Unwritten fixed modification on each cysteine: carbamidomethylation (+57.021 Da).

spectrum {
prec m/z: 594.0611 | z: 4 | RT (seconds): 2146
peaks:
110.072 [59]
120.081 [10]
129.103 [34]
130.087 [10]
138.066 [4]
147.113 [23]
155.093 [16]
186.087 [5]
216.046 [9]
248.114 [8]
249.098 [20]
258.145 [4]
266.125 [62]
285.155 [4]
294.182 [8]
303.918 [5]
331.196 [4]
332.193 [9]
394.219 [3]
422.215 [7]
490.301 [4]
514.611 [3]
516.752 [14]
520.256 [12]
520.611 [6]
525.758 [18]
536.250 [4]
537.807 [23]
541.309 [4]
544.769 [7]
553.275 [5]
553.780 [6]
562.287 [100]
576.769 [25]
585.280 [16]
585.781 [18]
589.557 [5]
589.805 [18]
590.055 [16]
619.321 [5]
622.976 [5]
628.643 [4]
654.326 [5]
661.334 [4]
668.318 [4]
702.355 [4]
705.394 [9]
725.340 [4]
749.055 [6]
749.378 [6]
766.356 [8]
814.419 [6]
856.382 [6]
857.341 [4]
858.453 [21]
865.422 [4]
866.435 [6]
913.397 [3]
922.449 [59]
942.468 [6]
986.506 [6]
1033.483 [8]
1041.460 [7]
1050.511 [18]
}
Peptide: KGQVGATGN[Deamidated]EKRPESQGSAPVFK
Confidence: leaning
Other candidates: KGQVGATGNEKRPESQ[Deamidated]GSAPVFK (doubtful)
The doubt is over which residue is modified.
Taxon: Mus musculus | Measured neutral mass: 2372.215 Da
Peak identities under the best match: y1 = 147.113; y2 = 294.182; y4 = 490.301; y7 = 705.394; y14^3+ = 520.611; y16^2+ = 866.435; y19^3+ = 654.326; y22^3+ = 749.055; b6 = 541.309; b19^2+ = 942.468; b19^3+ = 628.643; y1-H2O = 129.103; y1-NH3 = 130.087; y10-NH3^2+ = 516.752; p-H2O^4+ = 589.557; p-NH3^4+ = 589.805; immonium F = 120.081; p-NH3^4+ isotope = 590.055

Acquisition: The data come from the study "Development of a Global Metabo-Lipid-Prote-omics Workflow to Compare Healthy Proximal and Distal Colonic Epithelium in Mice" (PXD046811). Species: Mus musculus. The sample: genotype: wild type; health: healthy. The proteins were cleaved with trypsin. The instrument in this experiment was Q Exactive HF-X; ions were fragmented by HCD.